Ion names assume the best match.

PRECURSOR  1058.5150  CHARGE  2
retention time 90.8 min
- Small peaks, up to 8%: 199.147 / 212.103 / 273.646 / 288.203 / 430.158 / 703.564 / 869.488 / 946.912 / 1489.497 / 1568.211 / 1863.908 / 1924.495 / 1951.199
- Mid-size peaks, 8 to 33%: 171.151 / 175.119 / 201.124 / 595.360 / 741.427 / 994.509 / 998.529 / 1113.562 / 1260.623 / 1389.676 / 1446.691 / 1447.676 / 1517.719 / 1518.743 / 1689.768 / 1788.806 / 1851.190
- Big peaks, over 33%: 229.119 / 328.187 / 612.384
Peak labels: y1 175.119, y2 288.203, y5 612.384, y6 741.427, y7 869.488, y8 998.529, y9 1113.562, y10 1260.623, y11 1389.676, y12 1446.691, y13 1517.719, y15 1689.768, b2 229.119, b3 328.187, y5-NH3 595.360, a2 201.124, int VV-CO 171.151, int VV 199.147, int PN 212.103, y12 iso1 1447.676, y13 iso1 1518.743
Peptide: VEVVGDAGEFDEQEPNILR - 99%
Mods: none
Formula: C91H142N24O34
Calculated mass: 2115.0120 Da
Bond coverage: 14 of 18
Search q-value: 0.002
From protein: DNA-directed RNA polymerase subunit Rpo3 (rpo3, A0A558G974)
Location: 157-175
Neutral mass: 2115.015 Da

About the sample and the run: Taxon: Haloferax volcanii. Sample details: material: cytoplasmic extract, nickel affinity eluate; extract: His6-tag co-affinity isolation, tryptic digest. Digest: trypsin. Instrument: LTQ Orbitrap Velos, HCD.